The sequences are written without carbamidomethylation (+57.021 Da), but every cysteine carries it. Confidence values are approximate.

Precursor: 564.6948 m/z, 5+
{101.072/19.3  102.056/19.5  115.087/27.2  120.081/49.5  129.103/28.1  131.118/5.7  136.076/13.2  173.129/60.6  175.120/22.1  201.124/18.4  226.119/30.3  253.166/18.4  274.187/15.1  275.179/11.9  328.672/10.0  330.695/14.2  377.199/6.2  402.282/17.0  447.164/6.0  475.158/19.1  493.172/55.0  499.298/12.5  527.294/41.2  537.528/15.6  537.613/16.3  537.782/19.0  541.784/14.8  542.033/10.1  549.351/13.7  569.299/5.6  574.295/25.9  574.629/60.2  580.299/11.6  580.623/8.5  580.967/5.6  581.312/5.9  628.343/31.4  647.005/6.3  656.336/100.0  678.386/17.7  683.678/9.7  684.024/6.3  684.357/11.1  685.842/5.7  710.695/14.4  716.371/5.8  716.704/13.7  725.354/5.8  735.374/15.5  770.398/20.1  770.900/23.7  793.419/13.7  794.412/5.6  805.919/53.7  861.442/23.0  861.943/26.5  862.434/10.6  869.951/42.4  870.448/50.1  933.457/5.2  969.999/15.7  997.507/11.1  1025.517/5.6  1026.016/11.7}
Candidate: LRQEEPQSLQAAVRTDGFDEFKVR (0.99)
Precursor mass error: +0.5 ppm | Backbone bonds with an ion: 14 of 23
Explained peaks: 101.07 [imm Q], 102.06 [imm E], 120.08 [imm F], 173.13 [internal SL-CO], 175.12 [y1], 201.12 [internal SL], 226.12 [internal PQ], 253.17 [b2-NH3], 274.19 [y2], 275.18 [y4++], 328.67 [b5++], 330.70 [y5-H2O++], 377.20 [b6++], 402.28 [y3], 499.30 [a4], 527.29 [b4], 537.61 [y14+++], 549.35 [y4], 580.30 [y15+++], 628.34 [a5], 647.01 [y17+++], 656.34 [b5], 678.39 [y5], 735.37 [b6-H2O], 770.40 [y13++], 770.90 [y13++ isotope], 793.42 [y6], 805.92 [y14++], 861.44 [y15-NH3++], 861.94 [y15-NH3++ isotope], 869.95 [y15++], 870.45 [y15++ isotope], 970.00 [y17++], 997.51 [y8], 1025.52 [y18-NH3++], 1026.02 [y18-NH3++ isotope]

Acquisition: The sample originates from Homo sapiens. Sample details: material: peripheral blood mononuclear cells; treatment: inflammatory stimulation plus dexamethasone; extract: nuclear proteins; method: Q Exactive LC-MS/MS. Enzymatic digestion was performed using trypsin. Peptides were fragmented with HCD.